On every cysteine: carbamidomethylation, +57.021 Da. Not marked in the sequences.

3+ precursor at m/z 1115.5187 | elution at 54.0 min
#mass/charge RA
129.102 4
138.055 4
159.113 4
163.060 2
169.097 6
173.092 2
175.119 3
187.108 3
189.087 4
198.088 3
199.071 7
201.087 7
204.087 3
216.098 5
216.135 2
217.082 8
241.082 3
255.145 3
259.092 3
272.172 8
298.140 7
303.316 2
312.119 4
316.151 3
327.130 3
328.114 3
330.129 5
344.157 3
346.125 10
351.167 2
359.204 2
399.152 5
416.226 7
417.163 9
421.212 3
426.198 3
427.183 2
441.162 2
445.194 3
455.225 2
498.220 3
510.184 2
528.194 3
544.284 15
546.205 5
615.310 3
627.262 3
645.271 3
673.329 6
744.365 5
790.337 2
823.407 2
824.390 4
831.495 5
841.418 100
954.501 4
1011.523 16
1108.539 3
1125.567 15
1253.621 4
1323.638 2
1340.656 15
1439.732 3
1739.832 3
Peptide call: VSEEAESQQWDTSKGDQVSQNGLPAEQGSPR (prob. 0.99)
PTMs: none; Molecular formula: C137H214N42O56; Intensity explained: 87%; Cleavages seen: 19 of 30; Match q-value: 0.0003; Order not shown by the fragments: V1-S2, A5-E6, S7-K14, G15-Q17
Identified fragments: a2 at 159.11, b2-H2O at 169.10, internal-EA-CO at 173.09, y1 at 175.12, b2 at 187.11, internal-TS at 189.09, internal-SQ-H2O at 198.09, internal-SE-H2O at 199.07, internal-EA at 201.09, internal-SQ at 216.10, internal-SK at 216.14, internal-SE at 217.08, internal-EE-H2O at 241.08, y2-NH3 at 255.15, internal-EE at 259.09, y2 at 272.17, b3-H2O at 298.14, internal-EEA-H2O at 312.12, b3 at 316.15, internal-SEE-H2O at 328.11, internal-EEA at 330.13, internal-SQQ at 344.16, internal-SEE at 346.13, y3 at 359.20, y4 at 416.23, internal-SEEA at 417.16, y8++ at 421.21, internal-PAEQ at 426.20, b4-H2O at 427.18, b4 at 445.19, b5-H2O at 498.22, y5 at 544.28, b6-H2O at 627.26, b6 at 645.27, y6 at 673.33, y7 at 744.37, y8-H2O at 823.41, y8-NH3 at 824.39, y8 at 841.42, y9 at 954.50, y10 at 1011.52, y11-NH3 at 1108.54, y11 at 1125.57, y12 at 1253.62, y13-NH3 at 1323.64, y13 at 1340.66, y14 at 1439.73, y17 at 1739.83

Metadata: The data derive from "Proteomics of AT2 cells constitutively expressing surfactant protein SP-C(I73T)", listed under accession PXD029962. The sample is from Mus musculus. Experimental condition: strain: C57BL/6J; material: isolated lung alveolar type 2 cells; genotype: Sftpc I73T knock-in with Emc3 deletion in AT2 cells (I73T/CreERT;Emc3 flox/flox). The proteins underwent trypsin digestion. Fragmentation by HCD; spectra measured on Q Exactive HF.